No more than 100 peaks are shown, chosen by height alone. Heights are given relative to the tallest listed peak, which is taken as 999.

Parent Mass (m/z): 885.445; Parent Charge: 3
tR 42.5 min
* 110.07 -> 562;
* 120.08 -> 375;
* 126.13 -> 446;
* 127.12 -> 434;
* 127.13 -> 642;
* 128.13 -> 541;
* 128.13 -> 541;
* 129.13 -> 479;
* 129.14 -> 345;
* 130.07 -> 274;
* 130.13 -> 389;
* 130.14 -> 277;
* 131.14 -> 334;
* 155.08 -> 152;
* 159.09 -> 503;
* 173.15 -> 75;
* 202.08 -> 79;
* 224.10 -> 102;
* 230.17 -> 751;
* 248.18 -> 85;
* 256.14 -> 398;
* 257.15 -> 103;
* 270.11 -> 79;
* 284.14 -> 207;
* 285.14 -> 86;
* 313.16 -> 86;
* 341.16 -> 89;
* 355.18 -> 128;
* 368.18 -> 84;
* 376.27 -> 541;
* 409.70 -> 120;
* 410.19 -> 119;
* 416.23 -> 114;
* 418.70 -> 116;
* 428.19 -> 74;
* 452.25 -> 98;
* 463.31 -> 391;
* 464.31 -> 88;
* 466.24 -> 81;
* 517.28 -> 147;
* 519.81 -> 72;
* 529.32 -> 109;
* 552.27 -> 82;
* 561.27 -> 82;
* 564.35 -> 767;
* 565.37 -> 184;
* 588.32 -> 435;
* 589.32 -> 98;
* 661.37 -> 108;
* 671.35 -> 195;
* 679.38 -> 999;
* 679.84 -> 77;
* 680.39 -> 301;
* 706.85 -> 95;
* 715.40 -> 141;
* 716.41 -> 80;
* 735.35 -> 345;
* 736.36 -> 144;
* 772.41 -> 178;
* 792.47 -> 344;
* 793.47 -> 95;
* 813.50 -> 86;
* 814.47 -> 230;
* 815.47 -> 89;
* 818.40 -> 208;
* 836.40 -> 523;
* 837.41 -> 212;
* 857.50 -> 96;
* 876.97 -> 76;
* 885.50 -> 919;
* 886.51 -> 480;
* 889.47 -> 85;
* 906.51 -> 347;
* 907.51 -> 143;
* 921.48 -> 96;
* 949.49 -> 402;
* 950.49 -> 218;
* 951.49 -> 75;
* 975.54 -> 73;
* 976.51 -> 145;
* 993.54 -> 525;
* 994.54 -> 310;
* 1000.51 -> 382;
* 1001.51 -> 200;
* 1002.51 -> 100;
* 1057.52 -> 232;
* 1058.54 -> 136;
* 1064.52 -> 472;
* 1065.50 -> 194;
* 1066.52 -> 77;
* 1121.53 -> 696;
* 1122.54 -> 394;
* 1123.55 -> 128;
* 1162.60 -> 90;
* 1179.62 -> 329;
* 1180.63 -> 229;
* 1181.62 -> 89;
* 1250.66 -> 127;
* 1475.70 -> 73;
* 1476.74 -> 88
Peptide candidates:
- (+229.16)-GETAM(+15.99)TIN(+0.98)GPWAWSNIDTSK(+229.16) - 99%
Elemental formula: C111[13C]8H182N26[15N]2O38S
Explained intensity: 73%
Backbone bonds with an ion: 17 of 19
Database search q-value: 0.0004
From protein: Maltose/maltodextrin-binding periplasmic protein (malE, P0AEX9)
Residues: 246-265
Measured neutral mass: 2653.313 Da
Order not shown by the fragments: G1-E2, P10-W11
Fragment assignments: 126.13 (reporter), 127.12 (reporter), 127.13 (reporter), 128.13 (reporter), 128.13 (reporter), 129.13 (reporter), 129.14 (reporter), 130.13 (reporter), 130.14 (reporter), 131.14 (reporter), 155.08 (int(GP)), 159.09 (imm(W)), 202.08 (int(SN)), 230.17 (whole tag), 256.14 (int(PW-CO)), 257.15 (int(PW-CO)+i), 270.11 (int(N(+0.98)GP)), 284.14 (int(PW)), 341.16 (int(GPW)), 355.18 (int(PWA)), 376.27 (y1), 416.23 (b2), 463.31 (y2), 464.31 (y2+i), 517.28 (b3), 564.35 (y3), 588.32 (b4), 589.32 (b4+i), 661.37 (y4-H2O), 671.35 (b5-CH4SO), 679.38 (y4), 680.39 (y4+i), 735.35 (b5), 736.36 (b5+i), 772.41 (b6-CH4SO), 792.47 (y5), 793.47 (y5+i), 818.40 (b6-H2O), 836.40 (b6), 837.41 (b6+i), 889.47 (y6-NH3), 906.51 (y6), 907.51 (y6+i), 949.49 (b7), 950.49 (b7+i), 951.49 (b7+2i), 975.54 (y7-H2O), 976.51 (y7-NH3), 993.54 (y7), 994.54 (y7+i), 1064.52 (b8), 1121.53 (b9), 1122.54 (b9+i), 1123.55 (b9+2i), 1162.60 (y8-NH3), 1179.62 (y8), 1180.63 (y8+i), 1181.62 (y8+2i), 1250.66 (y9), 1475.70 (b12)

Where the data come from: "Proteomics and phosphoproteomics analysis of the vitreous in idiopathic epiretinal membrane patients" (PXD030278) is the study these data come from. The origin of the sample is Homo sapiens. Recorded for this sample: material: vitreous humor. The protease used was trypsin. Spectra from Orbitrap Exploris 480, fragmentation method HCD.